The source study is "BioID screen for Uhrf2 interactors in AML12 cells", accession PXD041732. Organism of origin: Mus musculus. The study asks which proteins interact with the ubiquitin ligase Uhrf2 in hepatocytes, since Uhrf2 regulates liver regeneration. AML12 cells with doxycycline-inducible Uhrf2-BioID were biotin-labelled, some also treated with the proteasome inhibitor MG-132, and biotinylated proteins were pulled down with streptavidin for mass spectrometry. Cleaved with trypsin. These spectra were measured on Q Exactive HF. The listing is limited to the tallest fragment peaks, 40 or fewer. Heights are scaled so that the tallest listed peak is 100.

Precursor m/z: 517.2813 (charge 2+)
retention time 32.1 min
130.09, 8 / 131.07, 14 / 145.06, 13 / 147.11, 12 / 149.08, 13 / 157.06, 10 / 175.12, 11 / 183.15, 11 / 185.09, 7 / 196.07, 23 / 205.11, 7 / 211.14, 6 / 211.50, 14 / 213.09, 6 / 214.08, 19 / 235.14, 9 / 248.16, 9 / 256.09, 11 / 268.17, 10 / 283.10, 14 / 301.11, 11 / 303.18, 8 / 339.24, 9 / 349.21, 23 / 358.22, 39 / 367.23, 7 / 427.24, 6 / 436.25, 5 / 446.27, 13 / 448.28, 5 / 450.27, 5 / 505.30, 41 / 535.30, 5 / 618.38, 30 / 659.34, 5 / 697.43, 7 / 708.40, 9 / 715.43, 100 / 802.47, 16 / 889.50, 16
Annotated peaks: 147.11 = y1 +K, 248.16 = y2 +T, 349.21 = y3 +T, 448.28 = y4 +V, 505.30 = y5 +G, 618.38 = y6 +L, 715.43 = y7 +P, 358.22 = y7++, 802.47 = y8 +S, 889.50 = y9 +S, 145.06 = b2 +GS, 130.09 = y1-NH3, 697.43 = y7-H2O, 436.25 = y9-H2O++, 214.08 = b3-H2O, 301.11 = b4-H2O, 183.15 = int(PL-CO), 185.09 = int(SP), 211.14 = int(PL), 268.17 = int(PLG), 367.23 = int(PLGV)
Candidate peptides:
1. GSSSPLGVTTK	99%
PTMs: none | Molecular formula: C43H76N12O17 | Precursor mass error: +2.8 ppm | Matched intensity: 67% | Bonds covered: 9 of 10 | Species: Mus musculus | Measured neutral mass: 1032.548 Da